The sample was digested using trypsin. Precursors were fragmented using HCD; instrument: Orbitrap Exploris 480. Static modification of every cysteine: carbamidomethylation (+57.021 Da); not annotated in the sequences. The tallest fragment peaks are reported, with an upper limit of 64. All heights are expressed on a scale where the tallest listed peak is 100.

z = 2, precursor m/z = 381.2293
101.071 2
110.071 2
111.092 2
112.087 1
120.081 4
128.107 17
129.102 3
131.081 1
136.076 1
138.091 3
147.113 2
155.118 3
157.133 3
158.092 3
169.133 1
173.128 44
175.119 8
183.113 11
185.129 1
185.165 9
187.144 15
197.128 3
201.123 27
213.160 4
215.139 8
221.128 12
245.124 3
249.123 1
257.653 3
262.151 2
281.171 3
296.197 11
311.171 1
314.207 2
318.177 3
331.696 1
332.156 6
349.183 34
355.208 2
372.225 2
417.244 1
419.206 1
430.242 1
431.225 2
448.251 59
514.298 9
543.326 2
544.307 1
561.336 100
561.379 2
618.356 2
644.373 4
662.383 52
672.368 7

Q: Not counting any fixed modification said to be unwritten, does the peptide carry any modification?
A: None to report.

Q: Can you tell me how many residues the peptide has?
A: It contains 7 residues.

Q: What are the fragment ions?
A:
ion	m/z
imm(R-NH3)	112.09
y1-NH3	158.09
a2	173.13
y1	175.12
b2-H2O	183.11
LV-CO internal	185.17
TL-CO internal	187.14
TL-H2O internal	197.13
b2	201.12
LV internal	213.16
TL internal	215.14
y2-NH3	245.12
y2	262.15
y5++	281.17
b3-H2O	296.20
b3	314.21
y6++	331.70
y3-NH3	332.16
y3	349.18
precursor-H2O++	372.23
y4-H2O	430.24
y4-NH3	431.23
y4	448.25
y5-H2O	543.33
y5-NH3	544.31
y5	561.34
y6-H2O	644.37
y6	662.38

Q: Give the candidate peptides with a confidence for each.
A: VTLVSSR - 0.99

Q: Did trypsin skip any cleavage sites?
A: Count: 0.

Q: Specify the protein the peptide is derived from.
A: NAD(P)H dehydrogenase (quinone) (C0Q91_21220, A0AB37X948, Streptomyces albidoflavus), residues 217 to 223 (other genes whose proteins hold it: 2).

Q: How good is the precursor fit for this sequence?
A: Theoretical m/z 381.2294; mass error -0.3 ppm.

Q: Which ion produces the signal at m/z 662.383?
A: At m/z 662.383: y6, corresponding to the last 6 residues (TLVSSR), charge 1+.